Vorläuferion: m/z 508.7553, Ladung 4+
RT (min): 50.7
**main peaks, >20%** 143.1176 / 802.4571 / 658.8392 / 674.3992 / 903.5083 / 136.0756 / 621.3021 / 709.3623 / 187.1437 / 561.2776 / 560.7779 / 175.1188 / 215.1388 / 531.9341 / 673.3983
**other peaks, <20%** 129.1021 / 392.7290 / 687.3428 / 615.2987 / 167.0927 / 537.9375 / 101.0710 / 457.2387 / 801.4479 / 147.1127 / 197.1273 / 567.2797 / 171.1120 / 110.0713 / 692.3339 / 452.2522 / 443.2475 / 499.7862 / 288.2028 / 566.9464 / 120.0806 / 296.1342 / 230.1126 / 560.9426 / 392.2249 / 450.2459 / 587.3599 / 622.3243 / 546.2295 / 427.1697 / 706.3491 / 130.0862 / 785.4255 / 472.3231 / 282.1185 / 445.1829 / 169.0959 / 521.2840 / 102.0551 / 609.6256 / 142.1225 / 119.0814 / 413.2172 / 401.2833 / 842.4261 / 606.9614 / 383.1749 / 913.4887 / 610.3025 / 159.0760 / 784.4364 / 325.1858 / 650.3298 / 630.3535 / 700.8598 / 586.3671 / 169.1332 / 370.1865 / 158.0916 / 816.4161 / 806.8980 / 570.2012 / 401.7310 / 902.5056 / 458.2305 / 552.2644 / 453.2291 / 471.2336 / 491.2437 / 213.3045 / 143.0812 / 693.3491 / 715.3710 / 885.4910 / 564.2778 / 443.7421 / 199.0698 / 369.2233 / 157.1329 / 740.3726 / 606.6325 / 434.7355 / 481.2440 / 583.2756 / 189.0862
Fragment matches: 101.0710 imm(Q), 102.0551 imm(E), 110.0713 imm(H), 136.0756 imm(Y), 143.1176 a2, 158.0916 y1-NH3, 171.1120 b2, 175.1188 y1, 427.1697 internal-YSH(+57.02)-H2O, 445.1829 internal-YSH(+57.02), 453.2291 y7 2+, 491.2437 b9-H2O 2+, 537.9375 y13 3+, 546.2295 internal-YSH(+57.02)T, 552.2644 y9-NH3 2+, 560.7779 y9 2+, 561.2776 y9 2+ isotope, 564.2778 b10 2+, 566.9464 y14 3+, 567.2797 y14 3+ isotope, 621.3021 y15 3+, 650.3298 y11-NH3 2+, 658.8392 y11 2+, 692.3339 y5, 709.3623 y12 2+
Rank 1: GIYSH(+57.02)TPVSQGRPEQYR, probability 0.80; or (+57.02)-GIYSHTPVSQGRPEQYR, probability 0.05; or anything else, probability 0.15
Protein match: Tubulointerstitial nephritis antigen-like (Tinagl1, Q99JR5); Location: 378-394; Taxon: Mus musculus; Neutral mass: 2030.992 Da

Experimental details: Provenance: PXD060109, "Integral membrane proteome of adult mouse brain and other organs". Organism(s): Mus musculus. Conditions of this sample: genotype: wild type; material: bladder; extract: integral membrane fraction (carbonate-extracted); time: adult. Digestion enzyme: trypsin.